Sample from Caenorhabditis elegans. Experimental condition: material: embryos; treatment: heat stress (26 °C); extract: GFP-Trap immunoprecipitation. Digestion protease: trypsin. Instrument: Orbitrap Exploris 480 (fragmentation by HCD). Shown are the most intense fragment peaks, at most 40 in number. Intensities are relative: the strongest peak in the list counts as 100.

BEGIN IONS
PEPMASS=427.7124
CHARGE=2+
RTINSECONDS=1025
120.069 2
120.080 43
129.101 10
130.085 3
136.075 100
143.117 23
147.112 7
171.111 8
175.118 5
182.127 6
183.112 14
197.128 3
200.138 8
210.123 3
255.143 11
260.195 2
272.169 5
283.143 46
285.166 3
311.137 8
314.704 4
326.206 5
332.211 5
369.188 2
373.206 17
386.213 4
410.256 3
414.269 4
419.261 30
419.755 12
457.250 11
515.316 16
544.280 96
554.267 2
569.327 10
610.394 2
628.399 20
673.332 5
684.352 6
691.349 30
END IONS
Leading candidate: YFSANPR
Probability: 99%
PTMs: none | Monoisotopic mass: 853.4083 Da | Share of listed intensity explained: 62% | Cleavages seen: 6 of 6 | Source protein: Translation initiation factor eIF2B subunit epsilon (eif-2bepsilon, Q18994) | Position in protein: 296-302 | Species: Caenorhabditis elegans | Neutral mass: 853.410 Da | Order taken from the database: none
Peak assignments: 175.118 y1, 272.169 y2, 386.213 y3, 457.250 y4, 544.280 y5, 691.349 y6, 311.137 b2, 255.143 y2-NH3, 369.188 y3-NH3, 673.332 y6-H2O, 283.143 a2, 120.080 imm(F), 136.075 imm(Y)